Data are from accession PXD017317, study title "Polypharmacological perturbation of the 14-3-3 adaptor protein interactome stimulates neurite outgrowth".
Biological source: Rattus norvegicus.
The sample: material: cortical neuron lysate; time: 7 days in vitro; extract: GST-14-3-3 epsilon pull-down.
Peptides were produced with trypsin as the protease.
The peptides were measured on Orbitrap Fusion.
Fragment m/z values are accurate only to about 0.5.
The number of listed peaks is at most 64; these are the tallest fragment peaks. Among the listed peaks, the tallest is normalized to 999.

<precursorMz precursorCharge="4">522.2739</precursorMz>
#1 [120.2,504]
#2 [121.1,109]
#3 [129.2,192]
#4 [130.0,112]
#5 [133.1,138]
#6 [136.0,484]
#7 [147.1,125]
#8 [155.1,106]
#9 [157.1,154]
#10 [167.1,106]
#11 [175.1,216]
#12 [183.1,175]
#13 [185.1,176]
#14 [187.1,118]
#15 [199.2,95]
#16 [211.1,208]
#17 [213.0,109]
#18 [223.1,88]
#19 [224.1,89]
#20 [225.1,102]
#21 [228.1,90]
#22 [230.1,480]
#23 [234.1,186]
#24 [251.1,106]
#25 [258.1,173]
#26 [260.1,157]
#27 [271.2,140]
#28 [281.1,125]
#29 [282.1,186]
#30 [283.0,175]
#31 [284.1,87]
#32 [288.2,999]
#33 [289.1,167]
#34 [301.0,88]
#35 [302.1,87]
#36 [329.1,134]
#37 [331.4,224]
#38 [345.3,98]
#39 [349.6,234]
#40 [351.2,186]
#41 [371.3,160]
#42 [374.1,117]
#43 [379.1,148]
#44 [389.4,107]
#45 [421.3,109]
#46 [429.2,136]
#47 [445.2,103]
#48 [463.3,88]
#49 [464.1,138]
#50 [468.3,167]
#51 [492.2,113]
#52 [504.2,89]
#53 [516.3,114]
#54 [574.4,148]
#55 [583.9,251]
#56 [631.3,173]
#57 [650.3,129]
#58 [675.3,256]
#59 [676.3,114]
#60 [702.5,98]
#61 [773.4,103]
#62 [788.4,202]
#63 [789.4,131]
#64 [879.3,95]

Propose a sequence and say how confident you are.
KEPLYAAFPGSHLTNGDLR
Probability: 0.99

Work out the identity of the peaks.
y2 (288.2), imm. F (120.2), imm. Y (136.0), a2 (230.1), y6 (675.3), y11++ (583.9), y1 (175.1), y7 (788.4), b2 (258.1), b5 (631.3), b4 (468.3), y1-H2O (157.1), y7 M+1 (789.4), y6 M+1 (676.3), b7 (773.4)

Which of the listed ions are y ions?
y1, y2, y6, y7 and y11.